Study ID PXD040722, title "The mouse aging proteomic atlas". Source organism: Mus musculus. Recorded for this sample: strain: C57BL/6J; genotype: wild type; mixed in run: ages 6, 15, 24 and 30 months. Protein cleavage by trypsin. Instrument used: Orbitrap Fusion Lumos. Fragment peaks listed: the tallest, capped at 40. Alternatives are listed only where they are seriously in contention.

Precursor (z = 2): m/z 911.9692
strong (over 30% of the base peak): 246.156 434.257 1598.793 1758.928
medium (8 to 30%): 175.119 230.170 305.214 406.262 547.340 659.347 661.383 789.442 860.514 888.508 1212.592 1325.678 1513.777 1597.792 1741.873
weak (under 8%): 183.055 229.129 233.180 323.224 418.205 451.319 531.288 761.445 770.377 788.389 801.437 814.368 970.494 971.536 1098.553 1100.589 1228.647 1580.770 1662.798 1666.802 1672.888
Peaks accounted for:
ion	m/z
y1+	175.119
y2-NH3+	229.129
y2+	246.156
tag ion	305.214
a1+	406.262
y4+	418.205
b1+	434.257
y5+	531.288
b2+	547.340
y6+	659.347
b3+	661.383
a4+	761.445
y7-H2O+	770.377
y7+	788.389
b4+	789.442
a5+	860.514
b5+	888.508
y9-CH4SO+	970.494
y10-CH4SO+	1098.553
b7-CH4SO+	1100.589
y11-CH4SO+	1212.592
b8-CH4SO+	1228.647
y12-CH4SO+	1325.678
b11-CH4SO+	1513.777
Sequence: (tmtpro)-ELNQVM(ox)EQLGDAR (99%)
Modifications: a TMTpro tag on the N-terminus and oxidation on M6; Calculated monoisotopic mass: 1821.9216 Da; Backbone bonds with an ion: 11 of 12; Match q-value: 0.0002; Protein: Structural maintenance of chromosomes protein 1A (Smc1a, Q9CU62); Species: Mus musculus; Neutral mass: 1821.924 Da